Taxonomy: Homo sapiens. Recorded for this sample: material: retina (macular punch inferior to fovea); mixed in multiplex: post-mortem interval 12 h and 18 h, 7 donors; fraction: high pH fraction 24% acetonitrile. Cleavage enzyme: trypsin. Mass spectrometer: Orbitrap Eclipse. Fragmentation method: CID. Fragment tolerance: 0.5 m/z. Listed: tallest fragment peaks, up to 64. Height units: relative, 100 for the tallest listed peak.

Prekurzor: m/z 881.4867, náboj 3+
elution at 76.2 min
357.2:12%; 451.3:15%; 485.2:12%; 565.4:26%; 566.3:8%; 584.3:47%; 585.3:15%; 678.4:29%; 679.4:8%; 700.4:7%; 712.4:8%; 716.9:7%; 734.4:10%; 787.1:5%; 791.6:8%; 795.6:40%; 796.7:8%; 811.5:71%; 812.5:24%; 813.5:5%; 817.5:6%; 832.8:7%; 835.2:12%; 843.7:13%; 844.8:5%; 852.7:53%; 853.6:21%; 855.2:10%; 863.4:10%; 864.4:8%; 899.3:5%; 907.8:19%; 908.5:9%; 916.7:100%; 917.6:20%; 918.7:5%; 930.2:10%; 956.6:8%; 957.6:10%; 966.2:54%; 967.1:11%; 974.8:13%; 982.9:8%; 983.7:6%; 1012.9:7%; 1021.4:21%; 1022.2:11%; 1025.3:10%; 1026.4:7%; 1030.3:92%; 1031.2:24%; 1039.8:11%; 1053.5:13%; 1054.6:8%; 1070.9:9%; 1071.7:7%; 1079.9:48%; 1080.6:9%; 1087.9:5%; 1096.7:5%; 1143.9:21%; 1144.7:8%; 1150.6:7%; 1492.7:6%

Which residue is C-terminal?
K, that is, lysine.

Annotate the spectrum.
b3 = 357.2, y1 = 451.3, b4 = 485.2, y2 = 565.4, b5 = 584.3, b5+i = 585.3, y3 = 678.4, y3+i = 679.4, b6 = 712.4, y4 = 791.6, y13^2 = 795.6, b7 = 811.5, b7+i = 812.5, y14^2 = 852.7, y15^2 = 916.7, y16^2 = 966.2, b19^2 = 982.9, y17^2 = 1030.3, b20^2 = 1039.8, b9 = 1053.5, b9+i = 1054.6, y18^2 = 1079.9, b21^2 = 1096.7, y19^2 = 1143.9, b14 = 1492.7

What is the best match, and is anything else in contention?
(ac)-SQVQVQVQNPSAALSGSQILNK(tmtpro)
Chance of being right: 99%
Lower-ranked matches: n/a

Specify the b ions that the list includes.
b3, b4, b5, b6, b7, b9, b14, b19, b20 and b21.

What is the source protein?
Double-stranded RNA-binding protein Staufen homolog 1 (STAU1, O95793), residues 2 to 23.